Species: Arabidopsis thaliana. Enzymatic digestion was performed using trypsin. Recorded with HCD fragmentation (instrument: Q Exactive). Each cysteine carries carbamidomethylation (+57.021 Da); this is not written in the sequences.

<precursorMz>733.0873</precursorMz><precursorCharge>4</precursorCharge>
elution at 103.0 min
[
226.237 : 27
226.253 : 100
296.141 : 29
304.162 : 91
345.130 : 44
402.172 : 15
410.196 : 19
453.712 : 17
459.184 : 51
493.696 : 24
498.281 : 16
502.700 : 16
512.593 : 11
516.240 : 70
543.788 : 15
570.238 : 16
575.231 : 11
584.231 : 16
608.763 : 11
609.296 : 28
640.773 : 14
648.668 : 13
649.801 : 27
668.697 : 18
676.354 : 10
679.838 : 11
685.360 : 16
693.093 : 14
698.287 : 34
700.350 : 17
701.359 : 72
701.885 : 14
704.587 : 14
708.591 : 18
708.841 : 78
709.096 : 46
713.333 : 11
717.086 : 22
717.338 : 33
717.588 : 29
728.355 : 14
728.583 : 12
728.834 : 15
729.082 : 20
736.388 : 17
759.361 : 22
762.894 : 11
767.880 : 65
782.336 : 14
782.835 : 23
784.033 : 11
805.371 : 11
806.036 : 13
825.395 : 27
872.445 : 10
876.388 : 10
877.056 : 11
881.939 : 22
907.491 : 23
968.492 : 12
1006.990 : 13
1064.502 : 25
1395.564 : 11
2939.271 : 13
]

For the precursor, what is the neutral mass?
2928.320 Da, the result of (m/z minus 1.00728) times 4.

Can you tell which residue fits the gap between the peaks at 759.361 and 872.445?
The interval measures 113.084 and matches leucine or isoleucine (L/I), residue mass 113.084.

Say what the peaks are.
296.141 b5-H3PO4^2, 304.162 y2, 345.130 b5^2, 410.196 b7-H3PO4^2, 453.712 b8-H3PO4^2, 459.184 b7^2, 493.696 b8-H2O^2, 502.700 b8^2, 516.240 y4, 575.231 b9-H2O^2, 584.231 b9^2, 640.773 b10^2, 698.287 b11^2, 708.591 prec-H3PO4^4, 717.086 prec-CH4SO^4, 717.338 prec-CH4SO^4 M+1, 717.588 prec-CH4SO^4 M+2, 728.583 prec-H2O^4, 728.834 prec-NH3^4, 729.082 prec-NH3^4 M+1, 759.361 y6, 767.880 y13^2, 782.336 b13^2, 782.835 b13^2 M+1, 805.371 b20^3, 825.395 y14^2, 872.445 y7, 881.939 y15^2, 968.492 y8-NH3, 1006.990 y17^2, 1064.502 y18^2, 1395.564 b11

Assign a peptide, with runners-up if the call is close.
RNS[+79.9663]NHLDSYLDPAFM[+15.9949]SLIKDPDER
Chance of being right: 99%

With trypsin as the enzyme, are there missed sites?
2: after R1 and K19.

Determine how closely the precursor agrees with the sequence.
theoretical_mz=733.0851; error=+3.0 ppm.

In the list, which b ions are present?
b5, b7, b8, b9, b10, b11, b13 and b20.